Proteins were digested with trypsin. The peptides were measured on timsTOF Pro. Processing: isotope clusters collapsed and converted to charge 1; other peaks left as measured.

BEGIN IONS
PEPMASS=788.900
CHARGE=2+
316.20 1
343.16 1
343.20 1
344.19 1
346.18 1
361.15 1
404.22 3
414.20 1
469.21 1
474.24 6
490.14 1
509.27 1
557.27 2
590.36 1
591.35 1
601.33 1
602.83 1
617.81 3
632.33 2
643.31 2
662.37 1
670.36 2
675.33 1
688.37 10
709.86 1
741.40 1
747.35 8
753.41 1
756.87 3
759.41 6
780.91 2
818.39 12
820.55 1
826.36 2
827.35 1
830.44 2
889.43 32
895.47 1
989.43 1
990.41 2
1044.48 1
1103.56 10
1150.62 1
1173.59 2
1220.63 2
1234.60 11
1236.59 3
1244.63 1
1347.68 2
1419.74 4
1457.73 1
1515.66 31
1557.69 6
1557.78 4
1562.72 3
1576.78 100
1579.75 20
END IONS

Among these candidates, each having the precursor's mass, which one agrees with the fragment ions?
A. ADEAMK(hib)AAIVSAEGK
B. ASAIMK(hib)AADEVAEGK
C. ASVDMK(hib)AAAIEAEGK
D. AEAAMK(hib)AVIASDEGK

Best fit: B

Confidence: 0.90
Identified fragments:
404.22	y4
632.33	y6
747.35	y7
818.39	y8
889.43	y9
1103.56	y10
1234.60	y11
617.81	y11++
1347.68	y12
709.86	y13++
343.20	b4
474.24	b5
688.37	b6
759.41	b7
830.44	b8
1173.59	b11
1244.63	b12
670.36	b6-H2O
741.40	b7-H2O